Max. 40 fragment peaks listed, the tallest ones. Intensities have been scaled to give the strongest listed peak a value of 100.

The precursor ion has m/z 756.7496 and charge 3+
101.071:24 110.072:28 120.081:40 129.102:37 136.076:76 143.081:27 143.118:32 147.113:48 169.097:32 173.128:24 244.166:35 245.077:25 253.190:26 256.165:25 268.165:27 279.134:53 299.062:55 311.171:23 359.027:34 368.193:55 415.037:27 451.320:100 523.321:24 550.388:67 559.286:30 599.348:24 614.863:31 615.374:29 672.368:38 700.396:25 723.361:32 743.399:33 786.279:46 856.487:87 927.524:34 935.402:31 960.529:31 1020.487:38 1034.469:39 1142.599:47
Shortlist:
1. AALPAVYQLAQGGTAVGTGLNAPK, very likely
Mods: none | Molecular formula: C101H166N28O31 | Mass error: -0.2 ppm | Intensity explained: 40% | Backbone bonds with an ion: 10 of 23 | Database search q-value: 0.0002 | Neutral mass: 2267.227 Da
Fragment annotation: [(856.487, "y9"), (136.076, "immonium Y"), (147.113, "y1"), (1142.599, "y13"), (672.368, "int(PAVYQL)"), (129.102, "y1-H2O"), (244.166, "y2"), (927.524, "b9"), (559.286, "int(PAVYQ)"), (268.165, "int(PAV)"), (143.081, "b2"), (700.396, "y7"), (256.165, "b3"), (101.071, "immonium Q"), (599.348, "y6"), (523.321, "b6")]

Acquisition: For digestion, trypsin was used. Note that fragments of known charge are reported as if singly charged.